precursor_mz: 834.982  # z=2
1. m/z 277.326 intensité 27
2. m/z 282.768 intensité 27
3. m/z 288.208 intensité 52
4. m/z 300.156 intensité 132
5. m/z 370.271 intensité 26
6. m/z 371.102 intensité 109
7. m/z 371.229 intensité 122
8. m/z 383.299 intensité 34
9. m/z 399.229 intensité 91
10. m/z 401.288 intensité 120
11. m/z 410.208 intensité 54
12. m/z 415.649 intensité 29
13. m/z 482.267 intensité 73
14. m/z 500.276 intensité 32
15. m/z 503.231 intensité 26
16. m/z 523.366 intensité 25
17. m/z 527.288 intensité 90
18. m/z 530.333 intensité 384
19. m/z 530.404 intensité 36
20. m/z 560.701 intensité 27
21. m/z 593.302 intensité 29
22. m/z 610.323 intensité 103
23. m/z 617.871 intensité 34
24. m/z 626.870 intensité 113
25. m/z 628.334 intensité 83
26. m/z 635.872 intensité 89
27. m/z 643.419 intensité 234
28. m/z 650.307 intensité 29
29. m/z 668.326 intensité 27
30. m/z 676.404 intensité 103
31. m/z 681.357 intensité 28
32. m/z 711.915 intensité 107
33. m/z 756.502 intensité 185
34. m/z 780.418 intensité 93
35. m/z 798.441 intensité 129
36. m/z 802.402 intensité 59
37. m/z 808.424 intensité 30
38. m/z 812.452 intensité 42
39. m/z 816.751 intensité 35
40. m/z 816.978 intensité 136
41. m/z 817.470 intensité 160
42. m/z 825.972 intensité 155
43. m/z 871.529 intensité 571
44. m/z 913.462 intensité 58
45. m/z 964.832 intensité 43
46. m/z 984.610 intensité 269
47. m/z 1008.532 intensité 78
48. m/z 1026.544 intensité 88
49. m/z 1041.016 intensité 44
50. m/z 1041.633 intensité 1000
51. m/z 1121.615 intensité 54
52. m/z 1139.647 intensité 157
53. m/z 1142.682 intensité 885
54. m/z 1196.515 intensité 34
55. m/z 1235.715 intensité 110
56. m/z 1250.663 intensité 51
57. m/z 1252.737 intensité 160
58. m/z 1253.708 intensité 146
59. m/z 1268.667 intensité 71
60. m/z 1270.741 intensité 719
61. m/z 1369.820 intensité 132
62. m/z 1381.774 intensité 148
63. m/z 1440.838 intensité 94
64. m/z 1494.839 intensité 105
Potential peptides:
#1 VEAVQTGLDLLEILR, very high
Modified residues: none
Molecular formula: C74H129N19O24
Bonds covered: 13 of 14
Protein match: 2',3'-cyclic-nucleotide 3'-phosphodiesterase (CNP, P09543)
Observed mass: 1667.949 Da
Termini: one end was not made by the enzyme
Order not fixed by the main ion series: V1-E2
Peak annotations: 288.21 -> y2+ | 300.16 -> b3+ | 371.23 -> a4+ | 399.23 -> b4+ | 401.29 -> y3+ | 527.29 -> b5+ | 530.33 -> y4+ | 610.32 -> b6-H2O+ | 626.87 -> y11-H2O++ | 628.33 -> b6+ | 635.87 -> y11++ | 643.42 -> y5+ | 668.33 -> b7-NH3+ | 676.40 -> y12-H2O++ | 711.92 -> y13-H2O++ | 756.50 -> y6+ | 780.42 -> b8-H2O+ | 798.44 -> b8+ | 825.97 -> precursor-H2O++ | 871.53 -> y7+ | 913.46 -> b9+ | 984.61 -> y8+ | 1008.53 -> b10-H2O+ | 1026.54 -> b10+ | 1041.63 -> y9+ | 1121.62 -> b11-H2O+ | 1139.65 -> b11+ | 1142.68 -> y10+ | 1250.66 -> b12-H2O+ | 1252.74 -> y11-H2O+ | 1253.71 -> y11-NH3+ | 1268.67 -> b12+ | 1270.74 -> y11+ | 1369.82 -> y12+ | 1381.77 -> b13+ | 1440.84 -> y13+ | 1494.84 -> b14+

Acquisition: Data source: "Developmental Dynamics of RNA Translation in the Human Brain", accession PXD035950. Sample from Homo sapiens. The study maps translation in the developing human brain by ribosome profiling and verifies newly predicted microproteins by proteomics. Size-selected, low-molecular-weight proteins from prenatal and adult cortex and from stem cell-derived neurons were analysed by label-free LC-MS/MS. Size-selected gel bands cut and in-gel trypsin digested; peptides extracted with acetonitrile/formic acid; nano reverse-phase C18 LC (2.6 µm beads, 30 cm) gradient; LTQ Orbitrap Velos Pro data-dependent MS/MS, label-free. Conditions of this sample: material: cerebral cortex; time: adult. The digestion used trypsin. Which instrument and fragmentation? LTQ Orbitrap Velos and CID.